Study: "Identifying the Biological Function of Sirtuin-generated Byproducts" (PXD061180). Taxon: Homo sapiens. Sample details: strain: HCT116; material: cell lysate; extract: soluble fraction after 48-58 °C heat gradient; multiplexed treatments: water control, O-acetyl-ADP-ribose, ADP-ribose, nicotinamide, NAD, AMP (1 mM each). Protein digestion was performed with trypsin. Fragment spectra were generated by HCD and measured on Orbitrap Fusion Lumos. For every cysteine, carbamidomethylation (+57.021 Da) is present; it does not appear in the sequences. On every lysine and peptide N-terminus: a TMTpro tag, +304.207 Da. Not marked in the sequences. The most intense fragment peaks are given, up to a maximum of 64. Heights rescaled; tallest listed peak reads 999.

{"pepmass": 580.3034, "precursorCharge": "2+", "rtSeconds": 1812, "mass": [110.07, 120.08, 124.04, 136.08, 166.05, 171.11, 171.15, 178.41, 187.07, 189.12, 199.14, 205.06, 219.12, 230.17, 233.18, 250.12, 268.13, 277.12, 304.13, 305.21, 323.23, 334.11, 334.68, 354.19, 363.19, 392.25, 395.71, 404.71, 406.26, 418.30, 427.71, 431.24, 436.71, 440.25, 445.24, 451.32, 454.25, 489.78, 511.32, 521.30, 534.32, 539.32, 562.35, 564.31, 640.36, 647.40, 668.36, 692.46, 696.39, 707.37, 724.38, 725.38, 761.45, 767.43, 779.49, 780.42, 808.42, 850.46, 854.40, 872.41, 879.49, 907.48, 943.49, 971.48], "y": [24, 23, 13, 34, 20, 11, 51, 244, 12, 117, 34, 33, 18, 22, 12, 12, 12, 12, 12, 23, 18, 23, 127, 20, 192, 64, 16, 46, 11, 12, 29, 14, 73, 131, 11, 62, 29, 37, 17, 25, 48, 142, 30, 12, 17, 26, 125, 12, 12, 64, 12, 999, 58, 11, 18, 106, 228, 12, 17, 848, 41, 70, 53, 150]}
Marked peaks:
y2 189.12
b1 392.25
b2 539.32
b3 668.36
b4 725.38
b5 872.41
b6 971.48
y2-H2O 171.11
b2-H2O 521.30
b4-H2O 707.37
b5-CH4SO 808.42
b5-H2O 854.40
b6-CH4SO 907.48
a2 511.32
a3 640.36
a6 943.49
internal-VV-CO 171.15
internal-EG 187.07
internal-VV 199.14
internal-GM[Oxidation] 205.06
internal-FE 277.12
internal-GM[Oxidation]V 304.13
internal-EGM[Oxidation] 334.11
immonium F 120.08
cleaved tag 305.21
Peptide matches:
#1 SFEGM[Oxidation]VVA | 99%
Mods: oxidation on M5; Monoisotopic mass: 1158.5916 Da; Bond coverage: 6 of 7; Protein match: Trophoblast glycoprotein (TPBG, Q13641); Residues: 194-201; Species: Homo sapiens; Precursor neutral mass: 1158.592 Da; Termini: one end was not made by the enzyme